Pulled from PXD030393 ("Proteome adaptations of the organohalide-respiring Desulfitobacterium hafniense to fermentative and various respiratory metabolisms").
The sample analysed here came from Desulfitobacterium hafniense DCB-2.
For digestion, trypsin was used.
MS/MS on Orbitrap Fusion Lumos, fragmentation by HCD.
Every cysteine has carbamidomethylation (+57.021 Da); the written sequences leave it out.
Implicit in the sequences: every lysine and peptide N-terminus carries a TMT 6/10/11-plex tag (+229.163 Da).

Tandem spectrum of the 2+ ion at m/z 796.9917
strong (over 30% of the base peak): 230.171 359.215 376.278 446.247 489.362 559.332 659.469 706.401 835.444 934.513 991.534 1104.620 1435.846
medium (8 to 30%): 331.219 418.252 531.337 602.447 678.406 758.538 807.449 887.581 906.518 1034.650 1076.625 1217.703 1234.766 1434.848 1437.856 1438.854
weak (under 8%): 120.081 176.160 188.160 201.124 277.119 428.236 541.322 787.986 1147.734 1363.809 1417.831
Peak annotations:
376.278,y1
489.362,y2
602.447,y3
659.469,y4
758.538,y5
887.581,y6
1034.650,y7
1147.734,y8
1234.766,y9
359.215,b1
446.247,b2
559.332,b3
706.401,b4
835.444,b5
934.513,b6
991.534,b7
1104.620,b8
1217.703,b9
428.236,b2-H2O
541.322,b3-H2O
331.219,a1
418.252,a2
531.337,a3
678.406,a4
807.449,a5
906.518,a6
1076.625,a8
787.986,prec-H2O^2
201.124,internal-SL
277.119,internal-FE
120.081,imm. F
230.171,whole tag
Peptide call: ESLFEVGLIK
Match confidence: confident, 99%
Modifications: only the fixed ones; Chemical formula: C69[13C]8H127N13[15N]2O20; Share of listed intensity explained: 90%; Precursor neutral mass: 1591.969 Da; Termini: one end was not made by the enzyme